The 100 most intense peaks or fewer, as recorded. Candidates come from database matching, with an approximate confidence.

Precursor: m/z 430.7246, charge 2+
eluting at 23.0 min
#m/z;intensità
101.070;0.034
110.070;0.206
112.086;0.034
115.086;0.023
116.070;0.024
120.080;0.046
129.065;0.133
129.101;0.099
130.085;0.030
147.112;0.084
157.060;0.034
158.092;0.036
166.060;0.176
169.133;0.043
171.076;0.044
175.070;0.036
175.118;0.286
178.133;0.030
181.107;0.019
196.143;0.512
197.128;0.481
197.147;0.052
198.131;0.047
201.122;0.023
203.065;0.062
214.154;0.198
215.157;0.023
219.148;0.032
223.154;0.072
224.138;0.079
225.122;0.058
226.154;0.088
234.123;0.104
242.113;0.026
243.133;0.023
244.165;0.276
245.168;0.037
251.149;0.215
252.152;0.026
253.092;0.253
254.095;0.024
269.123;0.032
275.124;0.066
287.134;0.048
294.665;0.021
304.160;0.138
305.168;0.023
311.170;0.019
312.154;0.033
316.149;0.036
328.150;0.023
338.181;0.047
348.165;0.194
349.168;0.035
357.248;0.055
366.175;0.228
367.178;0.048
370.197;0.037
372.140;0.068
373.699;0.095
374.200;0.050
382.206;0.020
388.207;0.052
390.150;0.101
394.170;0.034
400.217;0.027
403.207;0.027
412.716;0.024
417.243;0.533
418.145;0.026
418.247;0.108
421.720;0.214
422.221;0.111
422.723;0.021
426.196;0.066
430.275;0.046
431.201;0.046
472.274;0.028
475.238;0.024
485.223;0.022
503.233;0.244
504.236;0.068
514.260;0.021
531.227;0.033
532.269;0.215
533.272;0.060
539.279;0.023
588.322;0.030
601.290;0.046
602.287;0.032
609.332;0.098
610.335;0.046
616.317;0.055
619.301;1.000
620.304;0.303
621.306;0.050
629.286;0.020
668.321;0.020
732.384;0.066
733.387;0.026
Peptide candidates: {"QISDLER": 0.99}
Theoretical neutral mass: 859.4399 Da
Explained intensity: 42%
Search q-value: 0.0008
Protein: DNA mismatch repair protein MutS (mutS, A5FJ63)
Neutral mass: 859.435 Da
Annotation: 101.07 (a1), 112.09 (imm(R-NH3)), 158.09 (y1-NH3), 175.12 (y1), 214.15 (a2), 215.16 (a2 M+1), 224.14 (b2-H2O), 225.12 (b2-NH3), 287.13 (y2-NH3), 304.16 (y2), 311.17 (b3-H2O), 312.15 (b3-NH3), 316.15 (internal ISD), 400.22 (y3-NH3), 417.24 (y3), 418.25 (y3 M+1), 421.72 (p-H2O(2+)), 422.22 (p-H2O(2+) M+1), 422.72 (p-H2O(2+) M+2), 426.20 (b4-H2O), 514.26 (y4-H2O), 532.27 (y4), 533.27 (y4 M+1), 539.28 (b5-H2O), 601.29 (y5-H2O), 619.30 (y5), 620.30 (y5 M+1), 621.31 (y5 M+2), 668.32 (b6-H2O), 732.38 (y6), 733.39 (y6 M+1)

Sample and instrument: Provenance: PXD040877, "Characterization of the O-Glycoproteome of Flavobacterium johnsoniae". The sample derives from Flavobacterium johnsoniae UW101. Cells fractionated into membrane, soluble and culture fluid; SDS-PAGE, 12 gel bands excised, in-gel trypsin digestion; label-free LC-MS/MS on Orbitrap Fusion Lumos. Sample conditions: strain: UW101; material: soluble fraction; extract: SDS-PAGE gel bands, trypsin digest. The proteins had been digested by trypsin. Acquired on Orbitrap Fusion Lumos.